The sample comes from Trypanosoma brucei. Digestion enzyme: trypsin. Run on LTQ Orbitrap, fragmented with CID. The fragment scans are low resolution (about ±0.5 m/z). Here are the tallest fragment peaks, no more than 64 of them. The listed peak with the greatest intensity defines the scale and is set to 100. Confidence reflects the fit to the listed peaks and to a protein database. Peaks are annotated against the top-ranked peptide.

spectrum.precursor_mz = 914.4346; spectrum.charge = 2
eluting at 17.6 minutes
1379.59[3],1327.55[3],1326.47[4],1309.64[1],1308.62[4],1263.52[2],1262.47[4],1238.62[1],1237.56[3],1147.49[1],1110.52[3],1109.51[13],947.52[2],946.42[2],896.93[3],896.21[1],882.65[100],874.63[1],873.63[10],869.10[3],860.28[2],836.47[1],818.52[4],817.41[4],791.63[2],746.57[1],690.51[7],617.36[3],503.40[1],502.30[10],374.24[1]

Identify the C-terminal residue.
Arginine, written R.

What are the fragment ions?
y9	1109.51
y4	502.30
y12++	690.51
b12	1326.47
y7	817.41
y11	1308.62
y9 iso1	1110.52
y12	1379.59
y10	1237.56
y5	617.36
b12 iso1	1327.55
y8	946.42
y14++	791.63
y8 iso1	947.52
y10 iso1	1238.62
y4 iso1	503.40
y3	374.24

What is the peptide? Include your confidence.
* M(+15.99)VSDAAKYEAEDKAQR (confidence 99%)

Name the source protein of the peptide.
Heat shock protein 70 (Tb11.01.3110, Q383E5), residues 521 to 536.

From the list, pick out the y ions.
y3, y4, y5, y7, y8, y9, y10, y11, y12 and y14.

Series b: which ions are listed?
b12.